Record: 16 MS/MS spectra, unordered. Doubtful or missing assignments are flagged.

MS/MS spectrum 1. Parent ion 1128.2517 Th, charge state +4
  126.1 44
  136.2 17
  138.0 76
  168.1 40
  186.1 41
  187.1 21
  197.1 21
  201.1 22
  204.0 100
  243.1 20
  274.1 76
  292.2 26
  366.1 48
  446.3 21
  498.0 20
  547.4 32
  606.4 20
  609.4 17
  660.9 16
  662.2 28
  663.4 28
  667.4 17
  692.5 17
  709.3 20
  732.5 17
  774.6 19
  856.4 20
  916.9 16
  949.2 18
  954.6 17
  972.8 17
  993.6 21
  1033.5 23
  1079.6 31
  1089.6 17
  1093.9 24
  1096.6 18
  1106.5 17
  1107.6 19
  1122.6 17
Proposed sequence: no reliable match
Observed mass: 4508.978 Da

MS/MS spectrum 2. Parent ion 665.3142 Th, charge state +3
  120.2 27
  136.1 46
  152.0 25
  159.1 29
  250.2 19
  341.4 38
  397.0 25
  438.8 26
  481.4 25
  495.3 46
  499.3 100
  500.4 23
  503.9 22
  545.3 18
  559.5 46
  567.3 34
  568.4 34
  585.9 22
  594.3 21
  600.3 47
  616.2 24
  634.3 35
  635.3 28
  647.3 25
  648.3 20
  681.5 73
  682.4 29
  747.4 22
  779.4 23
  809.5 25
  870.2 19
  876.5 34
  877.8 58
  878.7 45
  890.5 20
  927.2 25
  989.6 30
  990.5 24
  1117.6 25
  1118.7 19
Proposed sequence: unknown
Observed mass: 1992.921 Da

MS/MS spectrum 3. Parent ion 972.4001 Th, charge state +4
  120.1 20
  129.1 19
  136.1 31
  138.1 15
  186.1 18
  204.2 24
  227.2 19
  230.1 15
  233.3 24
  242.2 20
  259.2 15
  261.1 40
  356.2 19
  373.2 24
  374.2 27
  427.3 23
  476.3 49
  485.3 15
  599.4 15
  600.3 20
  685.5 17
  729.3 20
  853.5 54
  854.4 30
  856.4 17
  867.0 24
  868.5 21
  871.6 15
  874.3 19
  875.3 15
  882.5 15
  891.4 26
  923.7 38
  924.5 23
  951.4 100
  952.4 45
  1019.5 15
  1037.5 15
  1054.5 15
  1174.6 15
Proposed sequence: unidentified
Observed mass: 3885.571 Da

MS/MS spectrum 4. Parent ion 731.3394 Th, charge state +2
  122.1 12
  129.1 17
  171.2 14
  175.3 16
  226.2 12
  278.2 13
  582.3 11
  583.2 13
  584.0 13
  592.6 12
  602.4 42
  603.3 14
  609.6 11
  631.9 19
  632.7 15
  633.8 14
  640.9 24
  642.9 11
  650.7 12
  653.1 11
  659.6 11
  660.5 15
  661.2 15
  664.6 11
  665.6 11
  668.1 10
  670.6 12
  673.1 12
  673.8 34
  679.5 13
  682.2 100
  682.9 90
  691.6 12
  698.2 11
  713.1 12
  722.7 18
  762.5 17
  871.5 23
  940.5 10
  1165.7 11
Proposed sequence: TPPKS[+79.9663]PGDPSKDR (50%); T[+79.9663]PPKSPGDPSKDR (40%)
Same sequence; the site is what is uncertain.
Observed mass: 1460.664 Da
Assignments (best match):
171.2: a2
175.3: y1
278.2: b3-H2O
584.0: y10²⁺
602.4: y5
603.3: y5+i
682.2: parent-H3PO4²⁺
722.7: parent-H2O²⁺
762.5: b8-H3PO4
871.5: y8
940.5: y9-H3PO4 or b9-NH3
1165.7: y11-H3PO4

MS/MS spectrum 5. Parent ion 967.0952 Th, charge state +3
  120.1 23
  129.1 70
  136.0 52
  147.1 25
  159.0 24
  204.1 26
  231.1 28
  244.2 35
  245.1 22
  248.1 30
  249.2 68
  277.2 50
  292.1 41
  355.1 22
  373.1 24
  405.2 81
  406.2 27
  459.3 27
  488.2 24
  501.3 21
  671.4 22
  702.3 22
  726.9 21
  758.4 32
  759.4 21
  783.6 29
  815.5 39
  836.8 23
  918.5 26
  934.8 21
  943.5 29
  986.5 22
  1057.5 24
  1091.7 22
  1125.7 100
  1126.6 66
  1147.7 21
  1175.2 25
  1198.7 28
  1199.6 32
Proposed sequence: not identified
Observed mass: 2898.264 Da

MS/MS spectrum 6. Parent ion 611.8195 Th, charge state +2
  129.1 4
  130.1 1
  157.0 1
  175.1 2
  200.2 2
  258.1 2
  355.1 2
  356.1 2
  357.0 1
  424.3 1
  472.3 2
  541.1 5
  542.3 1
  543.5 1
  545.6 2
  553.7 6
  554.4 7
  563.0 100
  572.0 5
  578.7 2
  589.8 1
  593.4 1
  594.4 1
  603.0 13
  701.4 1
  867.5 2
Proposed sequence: RTPS[+79.9663]TKPTVR (75%); RTPSTKPT[+79.9663]VR (15%); RTPST[+79.9663]KPTVR (5%)
Same sequence; the site is what is uncertain.
Observed mass: 1221.624 Da
Assignments (best match):
129.1: a1
175.1: y1
258.1: b2
424.3: b4-H3PO4
472.3: y4
563.0: parent-H3PO4²⁺
603.0: parent-H2O²⁺
867.5: y8-H3PO4

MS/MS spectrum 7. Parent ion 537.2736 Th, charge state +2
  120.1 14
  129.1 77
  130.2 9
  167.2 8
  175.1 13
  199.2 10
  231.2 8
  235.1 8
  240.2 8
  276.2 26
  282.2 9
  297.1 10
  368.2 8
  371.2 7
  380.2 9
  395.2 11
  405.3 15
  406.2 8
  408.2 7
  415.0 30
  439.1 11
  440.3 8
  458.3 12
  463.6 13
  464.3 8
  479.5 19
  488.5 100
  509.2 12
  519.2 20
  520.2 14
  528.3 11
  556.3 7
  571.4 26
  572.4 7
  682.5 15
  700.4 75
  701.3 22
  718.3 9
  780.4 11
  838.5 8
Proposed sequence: not identified
Observed mass: 1072.533 Da

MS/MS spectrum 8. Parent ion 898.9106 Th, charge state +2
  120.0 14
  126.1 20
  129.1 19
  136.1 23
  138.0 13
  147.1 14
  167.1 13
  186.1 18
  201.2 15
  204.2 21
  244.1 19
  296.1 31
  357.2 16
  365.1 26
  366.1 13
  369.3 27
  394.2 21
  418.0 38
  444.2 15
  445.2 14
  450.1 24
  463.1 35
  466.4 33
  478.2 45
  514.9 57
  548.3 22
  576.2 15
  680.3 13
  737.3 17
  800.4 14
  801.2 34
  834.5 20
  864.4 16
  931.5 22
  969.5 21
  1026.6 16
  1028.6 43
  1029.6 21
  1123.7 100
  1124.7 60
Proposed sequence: S[+79.9663]PES[+79.9663]LPGPALEDIAIK (99%)
Observed mass: 1795.807 Da
Assignments:
129.1: y1-H2O
147.1: y1
167.1: b2-H3PO4
296.1: b3-H3PO4
394.2: b3
444.2: y4
463.1: b4-H3PO4
576.2: b5-H3PO4
800.4: a7
801.2: y7
969.5: y9
1026.6: y10
1123.7: y11
1124.7: y11+i

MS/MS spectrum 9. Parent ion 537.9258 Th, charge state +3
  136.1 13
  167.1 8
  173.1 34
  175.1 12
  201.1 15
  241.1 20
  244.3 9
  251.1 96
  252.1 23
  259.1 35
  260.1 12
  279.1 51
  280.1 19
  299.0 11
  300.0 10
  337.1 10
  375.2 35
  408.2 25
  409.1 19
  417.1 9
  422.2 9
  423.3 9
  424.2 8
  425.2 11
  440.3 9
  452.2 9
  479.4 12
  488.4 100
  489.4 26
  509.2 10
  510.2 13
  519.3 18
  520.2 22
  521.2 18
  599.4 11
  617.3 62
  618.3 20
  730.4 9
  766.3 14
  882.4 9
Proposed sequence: unidentified
Observed mass: 1610.756 Da

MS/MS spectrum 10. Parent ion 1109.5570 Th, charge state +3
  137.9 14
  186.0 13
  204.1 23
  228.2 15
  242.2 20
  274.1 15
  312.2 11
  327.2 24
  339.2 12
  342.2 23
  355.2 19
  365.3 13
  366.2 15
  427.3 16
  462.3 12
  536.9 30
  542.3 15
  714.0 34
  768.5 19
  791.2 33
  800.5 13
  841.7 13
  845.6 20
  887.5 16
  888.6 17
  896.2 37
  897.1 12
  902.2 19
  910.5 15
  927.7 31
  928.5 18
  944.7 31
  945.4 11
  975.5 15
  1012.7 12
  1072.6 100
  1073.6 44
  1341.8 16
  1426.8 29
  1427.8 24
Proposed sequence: none found
Observed mass: 3325.649 Da

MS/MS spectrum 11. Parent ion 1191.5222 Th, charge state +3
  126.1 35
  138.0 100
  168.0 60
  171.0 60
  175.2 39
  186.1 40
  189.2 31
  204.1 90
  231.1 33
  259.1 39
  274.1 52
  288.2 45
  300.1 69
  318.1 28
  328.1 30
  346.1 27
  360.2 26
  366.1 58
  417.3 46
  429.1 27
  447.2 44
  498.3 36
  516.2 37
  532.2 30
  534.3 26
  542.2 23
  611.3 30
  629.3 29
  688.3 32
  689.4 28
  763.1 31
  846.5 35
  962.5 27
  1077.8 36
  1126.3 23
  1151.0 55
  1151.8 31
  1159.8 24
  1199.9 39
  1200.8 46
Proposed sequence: unknown
Observed mass: 3571.545 Da

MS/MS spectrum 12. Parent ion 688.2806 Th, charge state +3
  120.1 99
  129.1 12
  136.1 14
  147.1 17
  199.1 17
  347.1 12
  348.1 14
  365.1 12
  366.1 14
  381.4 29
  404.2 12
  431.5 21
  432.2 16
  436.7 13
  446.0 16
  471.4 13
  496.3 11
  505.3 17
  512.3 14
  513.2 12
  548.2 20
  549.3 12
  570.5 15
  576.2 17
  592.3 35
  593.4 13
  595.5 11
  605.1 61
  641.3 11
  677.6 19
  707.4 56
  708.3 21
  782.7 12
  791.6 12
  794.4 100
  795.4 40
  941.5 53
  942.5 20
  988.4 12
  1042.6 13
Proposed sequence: ESS[+79.9663]PLYS[+79.9663]PTFSDSTSAVK (55%); ES[+79.9663]S[+79.9663]PLYSPTFSDSTSAVK (25%); ES[+79.9663]SPLYS[+79.9663]PTFSDSTSAVK (20%)
Same sequence; the site is what is uncertain.
Observed mass: 2061.820 Da
Assignments (best match):
120.1: Imm-F
129.1: y1-H2O
136.1: Imm-Y
147.1: y1
199.1: b2-H2O
366.1: b3-H2O
404.2: y4
471.4: y9²⁺
496.3: b5-H3PO4
505.3: y5
570.5: y11²⁺
576.2: b5-H2O
592.3: y6
593.4: y6+i
605.1: y12-H3PO4²⁺
707.4: y7
708.3: y7+i
794.4: y8
795.4: y8+i
941.5: y9
942.5: y9+i
1042.6: y10

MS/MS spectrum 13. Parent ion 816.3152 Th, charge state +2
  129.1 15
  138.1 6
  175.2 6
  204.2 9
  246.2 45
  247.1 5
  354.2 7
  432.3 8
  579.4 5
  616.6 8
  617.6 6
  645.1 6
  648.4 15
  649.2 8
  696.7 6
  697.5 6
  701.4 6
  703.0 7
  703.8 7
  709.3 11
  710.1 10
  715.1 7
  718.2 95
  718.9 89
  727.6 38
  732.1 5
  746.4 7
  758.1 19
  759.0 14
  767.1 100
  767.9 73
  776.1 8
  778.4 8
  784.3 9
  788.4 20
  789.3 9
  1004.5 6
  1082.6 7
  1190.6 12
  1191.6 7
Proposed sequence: AGS[+79.9663]RPQS[+79.9663]PSGDADAR (98%)
Observed mass: 1630.616 Da
Assignments:
129.1: b2
175.2: y1
246.2: y2
354.2: b4-H3PO4
432.3: y4
579.4: b6-H3PO4
645.1: b13-H3PO4²⁺
732.1: y14-H3PO4²⁺
746.4: b7-H3PO4
767.1: parent-H3PO4²⁺
788.4: y8
789.3: y8+i
1082.6: y11-H3PO4

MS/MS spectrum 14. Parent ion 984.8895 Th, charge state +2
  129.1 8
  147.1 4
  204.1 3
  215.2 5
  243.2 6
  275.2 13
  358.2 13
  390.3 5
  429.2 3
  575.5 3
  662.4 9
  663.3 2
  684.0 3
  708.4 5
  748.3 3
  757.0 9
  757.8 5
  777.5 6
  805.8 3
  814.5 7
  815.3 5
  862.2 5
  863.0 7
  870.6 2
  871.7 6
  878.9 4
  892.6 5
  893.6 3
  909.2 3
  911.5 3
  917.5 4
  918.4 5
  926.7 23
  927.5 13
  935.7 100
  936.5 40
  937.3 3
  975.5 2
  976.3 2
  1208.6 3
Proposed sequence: unidentified
Observed mass: 1967.764 Da

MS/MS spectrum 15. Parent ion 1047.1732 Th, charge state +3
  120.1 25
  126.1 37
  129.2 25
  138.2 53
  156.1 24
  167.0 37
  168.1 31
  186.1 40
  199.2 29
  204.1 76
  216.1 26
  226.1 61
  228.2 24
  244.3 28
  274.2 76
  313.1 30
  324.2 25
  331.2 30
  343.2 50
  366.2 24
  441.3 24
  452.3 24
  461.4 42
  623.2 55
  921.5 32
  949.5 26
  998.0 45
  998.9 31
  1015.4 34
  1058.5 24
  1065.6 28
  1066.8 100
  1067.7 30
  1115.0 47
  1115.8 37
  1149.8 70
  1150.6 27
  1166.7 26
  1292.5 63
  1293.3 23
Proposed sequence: no peptide assigned
Observed mass: 3138.498 Da

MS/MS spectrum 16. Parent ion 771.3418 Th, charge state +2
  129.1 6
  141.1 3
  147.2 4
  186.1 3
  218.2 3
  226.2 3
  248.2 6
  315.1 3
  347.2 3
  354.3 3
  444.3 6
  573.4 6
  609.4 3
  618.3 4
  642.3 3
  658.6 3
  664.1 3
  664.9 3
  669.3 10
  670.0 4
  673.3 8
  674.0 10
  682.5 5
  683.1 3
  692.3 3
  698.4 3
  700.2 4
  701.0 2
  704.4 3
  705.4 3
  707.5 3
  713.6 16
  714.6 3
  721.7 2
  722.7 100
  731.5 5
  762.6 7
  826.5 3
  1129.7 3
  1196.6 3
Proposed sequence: KRS[+79.9663]PS[+79.9663]PSPTPEAK (90%); KRS[+79.9663]PSPS[+79.9663]PTPEAK (5%)
Same sequence; the site is what is uncertain.
Observed mass: 1540.669 Da
Assignments (best match):
129.1: y1-H2O
147.2: y1
218.2: y2
347.2: y3
354.3: b3-H3PO4
444.3: y4
618.3: b5-H3PO4
707.5: y12²⁺
722.7: parent-H3PO4²⁺
826.5: y8

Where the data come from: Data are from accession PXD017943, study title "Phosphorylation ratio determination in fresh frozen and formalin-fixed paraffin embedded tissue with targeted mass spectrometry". In terms of species, the sample is from Homo sapiens. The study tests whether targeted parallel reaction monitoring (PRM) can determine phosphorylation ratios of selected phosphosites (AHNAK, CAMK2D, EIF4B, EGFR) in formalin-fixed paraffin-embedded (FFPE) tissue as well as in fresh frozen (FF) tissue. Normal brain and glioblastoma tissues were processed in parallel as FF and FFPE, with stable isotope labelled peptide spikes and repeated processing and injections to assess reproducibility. Acquired on Orbitrap Fusion Lumos. Fragment masses are of low resolution, good to about 0.5 m/z.